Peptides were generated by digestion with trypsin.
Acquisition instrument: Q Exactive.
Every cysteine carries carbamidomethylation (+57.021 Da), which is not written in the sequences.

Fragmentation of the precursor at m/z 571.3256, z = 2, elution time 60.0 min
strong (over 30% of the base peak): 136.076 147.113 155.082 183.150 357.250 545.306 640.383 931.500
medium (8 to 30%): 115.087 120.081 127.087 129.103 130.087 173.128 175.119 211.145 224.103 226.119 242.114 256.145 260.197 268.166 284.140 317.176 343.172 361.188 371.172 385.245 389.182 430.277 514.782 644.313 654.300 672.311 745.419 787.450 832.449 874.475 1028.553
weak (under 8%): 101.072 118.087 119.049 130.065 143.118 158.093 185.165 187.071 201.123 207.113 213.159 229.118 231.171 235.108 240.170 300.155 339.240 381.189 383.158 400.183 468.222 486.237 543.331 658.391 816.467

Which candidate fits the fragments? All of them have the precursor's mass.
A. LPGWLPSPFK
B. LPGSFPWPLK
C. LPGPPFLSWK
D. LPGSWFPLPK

LPGSFPWPLK, option B. Ion types: b and y; matched: 7 for A, 12 for B, 7 for C and 9 for D.

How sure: 99%
Marked peaks: 120.081 Imm-F | 127.087 internal PG-CO | 129.103 y1-H2O | 130.087 y1-NH3 | 147.113 y1 | 155.082 internal PG | 183.150 a2 | 207.113 internal SF-CO | 211.145 b2 | 224.103 internal PGS-H2O | 235.108 internal SF | 240.170 a3 | 242.114 internal PGS | 256.145 internal PW-CO | 260.197 y2 | 268.166 b3 | 284.140 internal PW | 339.240 y3-H2O | 357.250 y3 | 389.182 internal PGSF | 486.237 internal PGSFP | 514.782 y9²⁺ | 543.331 y4 | 640.383 y5 | 672.311 internal PGSFPW | 787.450 y6 | 874.475 y7 | 931.500 y8 | 1028.553 y9
Probably mixed in: IDNLGMAYSSIDALAR (3+, m/z 570.62): 175.119 y1 | 229.118 b2 | 430.277 y4 | 545.306 y5 | 658.391 y6 | 745.419 y7 | 832.449 y8